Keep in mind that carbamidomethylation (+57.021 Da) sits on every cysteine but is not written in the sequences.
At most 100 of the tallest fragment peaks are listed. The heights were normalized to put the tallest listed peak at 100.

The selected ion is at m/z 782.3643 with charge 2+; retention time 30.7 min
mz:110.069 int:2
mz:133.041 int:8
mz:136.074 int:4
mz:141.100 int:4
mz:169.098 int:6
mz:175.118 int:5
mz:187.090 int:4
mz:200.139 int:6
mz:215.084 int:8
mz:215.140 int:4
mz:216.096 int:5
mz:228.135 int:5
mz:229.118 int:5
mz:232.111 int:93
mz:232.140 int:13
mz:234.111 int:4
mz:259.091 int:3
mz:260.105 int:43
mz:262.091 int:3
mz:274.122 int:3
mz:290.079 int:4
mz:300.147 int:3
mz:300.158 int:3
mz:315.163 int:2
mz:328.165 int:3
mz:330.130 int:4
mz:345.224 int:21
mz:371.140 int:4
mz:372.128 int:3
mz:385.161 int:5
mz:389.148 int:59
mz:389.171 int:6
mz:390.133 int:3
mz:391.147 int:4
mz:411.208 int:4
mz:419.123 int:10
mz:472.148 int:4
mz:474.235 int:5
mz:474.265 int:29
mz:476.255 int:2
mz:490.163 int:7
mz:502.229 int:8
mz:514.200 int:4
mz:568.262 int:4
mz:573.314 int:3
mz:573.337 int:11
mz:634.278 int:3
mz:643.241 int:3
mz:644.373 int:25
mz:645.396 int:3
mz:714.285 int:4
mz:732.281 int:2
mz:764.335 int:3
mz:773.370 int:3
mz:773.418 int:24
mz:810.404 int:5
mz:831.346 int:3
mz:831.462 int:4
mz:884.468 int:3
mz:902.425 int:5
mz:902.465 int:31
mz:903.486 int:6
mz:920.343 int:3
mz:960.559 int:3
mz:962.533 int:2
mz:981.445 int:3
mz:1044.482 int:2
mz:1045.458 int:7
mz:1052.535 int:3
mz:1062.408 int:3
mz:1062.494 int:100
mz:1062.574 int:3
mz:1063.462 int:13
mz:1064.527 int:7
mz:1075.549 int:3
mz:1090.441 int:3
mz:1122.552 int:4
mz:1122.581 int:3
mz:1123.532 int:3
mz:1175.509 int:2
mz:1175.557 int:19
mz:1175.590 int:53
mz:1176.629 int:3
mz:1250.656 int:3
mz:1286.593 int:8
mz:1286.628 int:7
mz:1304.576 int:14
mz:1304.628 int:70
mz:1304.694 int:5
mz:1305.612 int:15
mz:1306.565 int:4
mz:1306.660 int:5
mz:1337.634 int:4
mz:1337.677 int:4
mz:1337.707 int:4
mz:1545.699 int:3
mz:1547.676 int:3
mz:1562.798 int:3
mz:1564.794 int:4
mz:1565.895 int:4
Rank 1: CVEICEEAVEIGR 0.99
Precursor mass error: +4.6 ppm; Backbone bonds with an ion: 11 of 12; Protein: Stress-induced-phosphoprotein 1 (STIP1, A0A095A6Z2); Order not fixed by the main ion series: C1-V2
Explained peaks: y1 = 175.118 | y2 = 232.140 | y3 = 345.224 | y4 = 474.265 | y5 = 573.337 | y6 = 644.373 | y7 = 773.418 | y8 = 902.465 | y9 = 1062.494 | y10 = 1175.557 | y11 = 1304.628 | b2 = 260.105 | b3 = 389.148 | b4 = 502.229 | b7 = 920.343 | b9 = 1090.441 | y9-H2O = 1044.482 | y9-NH3 = 1045.458 | y11-H2O = 1286.593 | b3-H2O = 371.140 | a1 = 133.041 | a2 = 232.111 | a4 = 474.235 | precursor-H2O++ = 773.370 | internal-VE = 229.118 | internal-EE = 259.091 | internal-IC = 274.122 | internal-CE = 290.079 | internal-EEA = 330.130 | internal-CEE = 419.123 | internal-CEEA = 490.163

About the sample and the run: The sample comes from Schistosoma haematobium. Sample details: strain: Egyptian strain. Enzyme: trypsin. Instrument for these spectra: TripleTOF 5600.